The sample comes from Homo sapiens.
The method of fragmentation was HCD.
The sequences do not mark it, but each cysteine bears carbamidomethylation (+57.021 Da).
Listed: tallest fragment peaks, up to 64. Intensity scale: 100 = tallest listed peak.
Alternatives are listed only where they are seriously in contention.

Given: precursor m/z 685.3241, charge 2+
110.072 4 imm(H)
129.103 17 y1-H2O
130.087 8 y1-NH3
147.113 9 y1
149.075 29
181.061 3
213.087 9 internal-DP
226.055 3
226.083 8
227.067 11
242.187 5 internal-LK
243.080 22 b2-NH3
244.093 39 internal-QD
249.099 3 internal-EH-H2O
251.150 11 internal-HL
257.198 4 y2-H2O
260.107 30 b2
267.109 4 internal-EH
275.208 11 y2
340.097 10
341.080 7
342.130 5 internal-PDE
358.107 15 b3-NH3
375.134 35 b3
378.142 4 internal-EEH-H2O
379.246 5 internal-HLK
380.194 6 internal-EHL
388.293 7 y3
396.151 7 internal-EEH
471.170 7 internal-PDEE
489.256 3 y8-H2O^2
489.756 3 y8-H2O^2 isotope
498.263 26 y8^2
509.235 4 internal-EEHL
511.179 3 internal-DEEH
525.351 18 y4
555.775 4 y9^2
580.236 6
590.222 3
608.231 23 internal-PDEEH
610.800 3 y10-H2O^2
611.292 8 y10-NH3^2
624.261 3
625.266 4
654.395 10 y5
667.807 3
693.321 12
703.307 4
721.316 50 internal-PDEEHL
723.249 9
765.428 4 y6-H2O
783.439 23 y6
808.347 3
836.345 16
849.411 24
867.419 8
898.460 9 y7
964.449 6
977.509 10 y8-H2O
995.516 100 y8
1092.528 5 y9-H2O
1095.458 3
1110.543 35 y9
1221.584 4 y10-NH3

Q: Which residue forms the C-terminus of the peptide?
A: Lysine (K)

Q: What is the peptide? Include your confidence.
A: MQDPDEEHLKK, probability 99%

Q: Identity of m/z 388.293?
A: For m/z 388.293, the assignment is y3: the last 3 residues (LKK), charge 1+.

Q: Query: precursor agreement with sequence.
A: The expected m/z is 685.3245, making the error -0.5 ppm.

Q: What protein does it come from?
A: PDZ and LIM domain protein 7 (PDLIM7, Q9NR12), residues 179 to 189.